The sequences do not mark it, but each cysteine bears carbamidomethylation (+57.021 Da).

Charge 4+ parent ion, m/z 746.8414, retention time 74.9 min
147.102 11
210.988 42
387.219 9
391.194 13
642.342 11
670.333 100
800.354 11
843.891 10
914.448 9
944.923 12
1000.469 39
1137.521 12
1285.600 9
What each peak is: 391.194 is y3, 800.354 is y6, 1000.469 is y8, 1137.521 is y9, 843.891 is y14 2+, 944.923 is y16 2+, 387.219 is b3, 670.333 is b6, 642.342 is a6
Sequence: VMRPGEPPTMDSAEAMFHSLFFDSER, probable
Elemental formula: C130H194N34O41S3; Monoisotopic mass: 2983.3303 Da; Precursor mass error: +2.1 ppm; Bonds covered: 8 of 25; Source protein: DNA-directed RNA polymerase subunit beta (rpoB, Q57CP8); Taxon: Brucella abortus

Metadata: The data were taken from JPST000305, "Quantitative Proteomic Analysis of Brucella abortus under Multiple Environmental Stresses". The specimen is from Brucella abortus. Recorded for this sample: strain: 104-M; material: cells. The proteins underwent trypsin digestion. Data were collected on Q Exactive.